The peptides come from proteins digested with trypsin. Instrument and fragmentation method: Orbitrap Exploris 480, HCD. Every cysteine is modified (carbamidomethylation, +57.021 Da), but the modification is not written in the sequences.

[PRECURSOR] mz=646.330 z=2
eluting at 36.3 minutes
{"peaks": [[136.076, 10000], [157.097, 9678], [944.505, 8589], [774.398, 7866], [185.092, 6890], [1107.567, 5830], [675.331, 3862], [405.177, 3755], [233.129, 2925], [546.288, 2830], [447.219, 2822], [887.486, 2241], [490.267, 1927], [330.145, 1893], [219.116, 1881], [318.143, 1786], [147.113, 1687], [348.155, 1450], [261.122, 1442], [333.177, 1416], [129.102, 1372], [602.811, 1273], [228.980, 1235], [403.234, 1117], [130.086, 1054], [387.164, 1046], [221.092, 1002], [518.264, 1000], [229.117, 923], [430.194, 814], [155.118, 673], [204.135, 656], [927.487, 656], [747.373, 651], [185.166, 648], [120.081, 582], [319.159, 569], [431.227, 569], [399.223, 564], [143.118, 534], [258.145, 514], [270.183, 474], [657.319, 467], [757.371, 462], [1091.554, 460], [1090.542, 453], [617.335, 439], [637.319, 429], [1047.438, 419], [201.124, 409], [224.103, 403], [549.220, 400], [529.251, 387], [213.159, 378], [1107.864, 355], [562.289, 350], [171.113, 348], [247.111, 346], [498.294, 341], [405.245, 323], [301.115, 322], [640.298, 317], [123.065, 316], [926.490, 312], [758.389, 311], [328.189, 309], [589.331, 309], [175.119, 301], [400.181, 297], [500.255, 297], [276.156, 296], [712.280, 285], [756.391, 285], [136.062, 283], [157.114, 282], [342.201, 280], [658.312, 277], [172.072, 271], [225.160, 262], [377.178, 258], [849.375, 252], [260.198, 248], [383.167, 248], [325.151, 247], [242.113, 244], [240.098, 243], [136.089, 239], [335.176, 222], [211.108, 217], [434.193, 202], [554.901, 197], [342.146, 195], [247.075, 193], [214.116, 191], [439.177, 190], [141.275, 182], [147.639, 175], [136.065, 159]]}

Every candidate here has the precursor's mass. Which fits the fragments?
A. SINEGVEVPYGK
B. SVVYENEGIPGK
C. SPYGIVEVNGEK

C - SPYGIVEVNGEK. Ion matches (b and y): 5 for A, 3 for B and 16 for C.

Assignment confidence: very high
Assignments: 136.08 is immonium Y; 157.10 is a2; 944.51 is y9; 774.40 is y7; 185.09 is b2; 1107.57 is y10; 675.33 is y6; 405.18 is b4; 233.13 is int PY-CO; 546.29 is y5; 447.22 is y4; 887.49 is y8; 490.27 is a5; 330.15 is b3-H2O; 318.14 is int PYG; 147.11 is y1; 348.16 is b3; 261.12 is int PY; 333.18 is y3; 129.10 is y1-H2O; 602.81 is y11²⁺; 130.09 is y1-NH3; 387.16 is b4-H2O; 221.09 is int YG; 518.26 is b5; 229.12 is int VE; 430.19 is y4-NH3; 927.49 is y9-NH3; 185.17 is int IV-CO; 431.23 is int PYGI; 399.22 is int GIVE; 143.12 is int GI-CO; 258.15 is y2-H2O; 270.18 is int GIV; 657.32 is y6-H2O; 757.37 is y7-NH3; 1091.55 is y10-NH3 isotope; 1090.54 is y10-NH3; 617.34 is b6; 637.32 is precursor-H2O²⁺; 201.12 is int VE-CO; 213.16 is int IV; 171.11 is int GI; 301.12 is int NGE; 926.49 is y9-H2O; 328.19 is int VEV; 589.33 is a6; 400.18 is int EVNG; 500.26 is b5-H2O; 276.16 is y2; 756.39 is y7-H2O; 342.20 is int IVE; 172.07 is int NG; 211.11 is int VE-H2O; 214.12 is int VN